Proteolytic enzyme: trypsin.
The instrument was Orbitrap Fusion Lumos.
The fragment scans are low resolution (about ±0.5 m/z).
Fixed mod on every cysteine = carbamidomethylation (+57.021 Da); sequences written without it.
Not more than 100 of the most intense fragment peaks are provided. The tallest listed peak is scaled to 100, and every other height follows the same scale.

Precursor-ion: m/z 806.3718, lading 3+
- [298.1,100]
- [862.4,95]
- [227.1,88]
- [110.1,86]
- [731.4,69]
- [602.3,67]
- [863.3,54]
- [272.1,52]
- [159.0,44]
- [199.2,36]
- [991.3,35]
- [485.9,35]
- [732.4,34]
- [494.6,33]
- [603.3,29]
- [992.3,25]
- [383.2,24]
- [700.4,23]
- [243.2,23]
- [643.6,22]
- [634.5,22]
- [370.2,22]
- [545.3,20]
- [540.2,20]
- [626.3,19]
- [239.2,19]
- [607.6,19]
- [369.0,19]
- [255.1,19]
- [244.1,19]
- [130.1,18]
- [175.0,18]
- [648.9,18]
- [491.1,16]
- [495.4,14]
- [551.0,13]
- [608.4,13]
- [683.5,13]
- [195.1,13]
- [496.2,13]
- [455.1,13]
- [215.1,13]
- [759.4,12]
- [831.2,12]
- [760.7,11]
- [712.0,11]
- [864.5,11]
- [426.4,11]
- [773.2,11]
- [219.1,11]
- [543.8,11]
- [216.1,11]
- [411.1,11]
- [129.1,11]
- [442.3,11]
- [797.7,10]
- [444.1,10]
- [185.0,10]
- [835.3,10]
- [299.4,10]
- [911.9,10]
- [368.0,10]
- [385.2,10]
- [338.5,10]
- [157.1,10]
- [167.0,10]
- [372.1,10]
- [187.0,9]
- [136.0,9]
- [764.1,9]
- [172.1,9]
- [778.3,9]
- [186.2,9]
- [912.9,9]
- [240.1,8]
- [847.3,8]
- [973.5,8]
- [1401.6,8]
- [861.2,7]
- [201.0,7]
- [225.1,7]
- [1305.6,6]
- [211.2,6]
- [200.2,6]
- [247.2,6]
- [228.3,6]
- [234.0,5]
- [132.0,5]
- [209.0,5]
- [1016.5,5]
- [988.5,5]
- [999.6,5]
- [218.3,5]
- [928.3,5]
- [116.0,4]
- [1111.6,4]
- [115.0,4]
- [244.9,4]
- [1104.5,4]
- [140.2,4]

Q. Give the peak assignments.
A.
| m/z | ion |
|---|---|
| 175.0 | y1 +R |
| 272.1 | y2 +P |
| 385.2 | y3 +I |
| 545.3 | y4 +C |
| 602.3 | y5 +G |
| 731.4 | y6 +E |
| 862.4 | y7 +M |
| 991.3 | y8 +E |
| 1104.5 | y9 +L |
| 1401.6 | y12 +PEA |
| 239.2 | b2 +HT |
| 1016.5 | b8 |
| 778.3 | b13(2+) |
| 157.1 | y1-H2O |
| 255.1 | y2-NH3 |
| 973.5 | y8-H2O |
| 626.3 | b5-H2O |
| 211.2 | a2 |
| 988.5 | a8 |
| 110.1 | Imm-H |
| 136.0 | Imm-Y |
| 159.0 | Imm-W |
| 603.3 | y5 13C |
| 732.4 | y6 13C |
| 863.3 | y7 13C |
| 992.3 | y8 13C |

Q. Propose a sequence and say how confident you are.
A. HTNKYEGWPEALEMEGCIPR (prob. 0.99)

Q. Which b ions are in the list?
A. b2, b8 and b13.

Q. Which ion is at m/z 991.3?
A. m/z 991.3 is identified as y8, representing the last 8 residues (EMEGCIPR), charge 1+.

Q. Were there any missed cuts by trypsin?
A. Missed after K4; count 1.

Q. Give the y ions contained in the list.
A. y1, y2, y3, y4, y5, y6, y7, y8, y9 and y12.